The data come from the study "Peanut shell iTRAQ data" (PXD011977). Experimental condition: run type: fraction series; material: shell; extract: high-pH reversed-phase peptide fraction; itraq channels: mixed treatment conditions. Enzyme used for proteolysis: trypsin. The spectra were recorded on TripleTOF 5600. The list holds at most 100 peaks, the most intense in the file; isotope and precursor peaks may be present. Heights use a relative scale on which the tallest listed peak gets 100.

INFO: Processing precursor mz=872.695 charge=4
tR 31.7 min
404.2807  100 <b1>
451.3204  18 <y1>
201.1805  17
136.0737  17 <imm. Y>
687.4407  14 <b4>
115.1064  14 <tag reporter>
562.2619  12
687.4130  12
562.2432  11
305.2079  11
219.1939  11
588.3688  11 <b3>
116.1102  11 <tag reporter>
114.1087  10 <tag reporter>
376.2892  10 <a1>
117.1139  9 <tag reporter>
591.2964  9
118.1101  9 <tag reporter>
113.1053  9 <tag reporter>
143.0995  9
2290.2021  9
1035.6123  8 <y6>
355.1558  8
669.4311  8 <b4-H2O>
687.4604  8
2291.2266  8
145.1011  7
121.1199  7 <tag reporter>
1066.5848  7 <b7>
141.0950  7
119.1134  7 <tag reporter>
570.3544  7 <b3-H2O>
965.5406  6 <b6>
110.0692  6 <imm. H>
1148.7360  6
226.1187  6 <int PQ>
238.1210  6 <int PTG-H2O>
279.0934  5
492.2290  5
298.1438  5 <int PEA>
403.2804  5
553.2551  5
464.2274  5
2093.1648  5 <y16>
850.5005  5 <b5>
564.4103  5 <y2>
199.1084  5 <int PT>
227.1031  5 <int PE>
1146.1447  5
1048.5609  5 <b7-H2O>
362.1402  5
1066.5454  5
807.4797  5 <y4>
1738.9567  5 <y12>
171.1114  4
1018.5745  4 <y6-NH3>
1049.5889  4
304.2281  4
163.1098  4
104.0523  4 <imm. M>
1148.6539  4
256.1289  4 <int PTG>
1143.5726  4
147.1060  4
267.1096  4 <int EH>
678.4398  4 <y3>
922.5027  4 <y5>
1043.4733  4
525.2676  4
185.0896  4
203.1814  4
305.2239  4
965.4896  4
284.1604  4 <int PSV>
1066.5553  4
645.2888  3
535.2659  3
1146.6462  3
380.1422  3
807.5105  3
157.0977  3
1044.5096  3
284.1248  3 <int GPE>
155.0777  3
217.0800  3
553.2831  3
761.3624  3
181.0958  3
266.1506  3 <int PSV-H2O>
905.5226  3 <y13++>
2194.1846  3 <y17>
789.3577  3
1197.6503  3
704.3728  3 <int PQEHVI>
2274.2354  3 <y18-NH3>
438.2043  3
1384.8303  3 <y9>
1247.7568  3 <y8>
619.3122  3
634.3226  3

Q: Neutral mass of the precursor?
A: Computed: 3486.751 Da. Method: (m/z − 1.00728) × 4.

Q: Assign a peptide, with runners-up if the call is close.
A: [iTRAQ8plex]-VPSVYDTMPTGPEAPQEHVILDENIK[iTRAQ8plex] - near certain

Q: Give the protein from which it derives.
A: Prolyl endopeptidase (Ahy_B09g099617, A0A444XV98), residues 179 to 204 (not unique: other genes encoding it, 2).

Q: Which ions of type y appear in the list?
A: y1, y2, y3, y4, y5, y6, y8, y9, y12, y13, y16 and y17.

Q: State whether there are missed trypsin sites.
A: Missed cleavages: none.